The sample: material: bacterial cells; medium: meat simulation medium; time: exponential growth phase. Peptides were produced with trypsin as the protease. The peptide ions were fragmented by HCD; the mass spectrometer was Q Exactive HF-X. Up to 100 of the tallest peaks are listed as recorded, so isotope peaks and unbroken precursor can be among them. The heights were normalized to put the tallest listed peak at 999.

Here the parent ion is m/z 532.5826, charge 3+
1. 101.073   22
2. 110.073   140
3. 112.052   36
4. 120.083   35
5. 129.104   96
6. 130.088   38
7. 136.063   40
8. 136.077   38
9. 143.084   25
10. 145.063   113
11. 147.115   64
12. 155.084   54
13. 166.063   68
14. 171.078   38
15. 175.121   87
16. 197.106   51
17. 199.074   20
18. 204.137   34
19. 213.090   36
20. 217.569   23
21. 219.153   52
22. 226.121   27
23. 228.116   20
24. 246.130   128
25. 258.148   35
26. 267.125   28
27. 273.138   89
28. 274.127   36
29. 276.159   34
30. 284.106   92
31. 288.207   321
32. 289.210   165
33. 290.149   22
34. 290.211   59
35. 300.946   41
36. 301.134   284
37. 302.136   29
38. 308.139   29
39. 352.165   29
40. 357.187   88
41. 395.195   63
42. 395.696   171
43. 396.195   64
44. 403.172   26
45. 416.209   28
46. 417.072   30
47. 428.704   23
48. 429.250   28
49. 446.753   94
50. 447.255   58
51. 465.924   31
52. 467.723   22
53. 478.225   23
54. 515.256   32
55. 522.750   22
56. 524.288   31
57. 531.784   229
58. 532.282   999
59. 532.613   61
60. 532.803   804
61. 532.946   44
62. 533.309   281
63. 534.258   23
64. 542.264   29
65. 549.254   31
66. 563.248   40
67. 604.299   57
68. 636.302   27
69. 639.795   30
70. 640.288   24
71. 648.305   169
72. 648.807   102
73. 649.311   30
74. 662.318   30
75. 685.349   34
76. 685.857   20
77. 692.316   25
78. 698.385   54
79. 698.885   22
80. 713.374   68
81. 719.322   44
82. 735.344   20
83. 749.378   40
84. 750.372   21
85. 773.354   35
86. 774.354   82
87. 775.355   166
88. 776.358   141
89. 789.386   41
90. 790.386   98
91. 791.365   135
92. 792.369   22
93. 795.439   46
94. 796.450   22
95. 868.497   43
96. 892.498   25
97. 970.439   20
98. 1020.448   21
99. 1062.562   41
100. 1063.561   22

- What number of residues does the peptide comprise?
  It contains 14 residues.

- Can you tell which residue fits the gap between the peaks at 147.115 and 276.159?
  Measured gap 129.044 versus residue mass 129.043: a match to glutamate (E).

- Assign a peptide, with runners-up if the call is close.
  YHPDLNHDAGAEEK
Estimated confidence: confident

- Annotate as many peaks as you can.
  immonium H 110.073
y1-H2O 129.104
y1-NH3 130.088
immonium Y 136.077
y1 147.115
y2-H2O 258.148
a2 273.138
y2 276.159
b2 301.134
b2 M+1 302.136
y13+++ 478.225
y5-H2O 515.256
y10++ 542.264
y6 604.299
y12-NH3++ 639.795
y12++ 648.305
y12++ M+1 648.807
y12++ M+2 649.311
y9 970.439